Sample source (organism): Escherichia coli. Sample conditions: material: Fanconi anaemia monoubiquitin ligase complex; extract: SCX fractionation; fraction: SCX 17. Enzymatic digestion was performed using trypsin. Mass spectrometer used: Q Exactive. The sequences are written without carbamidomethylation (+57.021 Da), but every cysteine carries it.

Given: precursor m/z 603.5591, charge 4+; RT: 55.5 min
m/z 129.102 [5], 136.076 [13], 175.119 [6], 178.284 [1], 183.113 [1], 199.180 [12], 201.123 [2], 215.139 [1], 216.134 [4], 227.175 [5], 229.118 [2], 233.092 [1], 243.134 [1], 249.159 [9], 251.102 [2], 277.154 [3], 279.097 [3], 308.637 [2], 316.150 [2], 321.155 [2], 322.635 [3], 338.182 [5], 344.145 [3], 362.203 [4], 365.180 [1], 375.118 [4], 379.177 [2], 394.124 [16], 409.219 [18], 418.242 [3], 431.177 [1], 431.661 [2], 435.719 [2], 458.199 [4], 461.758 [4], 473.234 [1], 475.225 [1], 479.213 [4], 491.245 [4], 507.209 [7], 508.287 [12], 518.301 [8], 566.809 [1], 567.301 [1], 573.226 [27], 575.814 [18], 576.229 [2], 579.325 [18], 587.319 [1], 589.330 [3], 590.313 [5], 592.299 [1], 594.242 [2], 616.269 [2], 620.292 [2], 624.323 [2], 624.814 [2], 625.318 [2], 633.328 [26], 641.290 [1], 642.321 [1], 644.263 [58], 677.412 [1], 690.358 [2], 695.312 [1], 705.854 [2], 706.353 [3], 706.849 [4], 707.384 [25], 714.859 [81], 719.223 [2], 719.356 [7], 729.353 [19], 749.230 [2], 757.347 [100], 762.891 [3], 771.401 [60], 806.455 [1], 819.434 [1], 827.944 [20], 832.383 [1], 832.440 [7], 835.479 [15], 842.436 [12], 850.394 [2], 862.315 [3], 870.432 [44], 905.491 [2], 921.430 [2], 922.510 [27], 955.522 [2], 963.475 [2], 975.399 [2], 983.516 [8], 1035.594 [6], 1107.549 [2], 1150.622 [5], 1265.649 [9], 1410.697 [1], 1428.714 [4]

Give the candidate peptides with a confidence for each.
DRGEDALIIYDDLSKQAVAYR
Reliability: 99%

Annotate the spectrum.
136.076 is imm. Y; 175.119 is y1; 183.113 is internal LS-H2O; 199.180 is internal LI-CO; 201.123 is internal LS; 216.134 is internal SK; 227.175 is internal LI; 229.118 is internal DL; 249.159 is internal IY-CO; 251.102 is internal YD-CO; 277.154 is internal IY; 279.097 is internal YD; 316.150 is internal DLS; 321.155 is y2-NH3; 322.635 is b6(2+); 338.182 is y2; 344.145 is internal DDL; 379.177 is b7(2+); 394.124 is internal YDD; 409.219 is y3; 418.242 is y7(2+); 431.177 is internal DDLS; 435.719 is b8(2+); 458.199 is b4; 461.758 is y8(2+); 507.209 is internal IYDD; 508.287 is y4; 518.301 is y9(2+); 566.809 is y10-H2O(2+); 567.301 is y10-NH3(2+); 573.226 is b5; 575.814 is y10(2+); 579.325 is y5; 616.269 is a6; 624.323 is y11-H2O(2+); 624.814 is y11-NH3(2+); 625.318 is y11-NH3(2+) isotope; 633.328 is y11(2+); 644.263 is b6; 690.358 is y6-NH3; 705.854 is y12-H2O(2+); 706.353 is y12-NH3(2+); 706.849 is y12-NH3(2+) isotope; 707.384 is y6; 714.859 is y12(2+); 729.353 is a7; 757.347 is b7; 762.891 is y13-NH3(2+); 771.401 is y13(2+); 819.434 is y14-NH3(2+); 827.944 is y14(2+); 835.479 is y7; 842.436 is a8; 870.432 is b8; 905.491 is y8-NH3; 922.510 is y8; 955.522 is a9; 983.516 is b9; 1035.594 is y9; 1150.622 is y10; 1265.649 is y11; 1410.697 is y12-H2O; 1428.714 is y12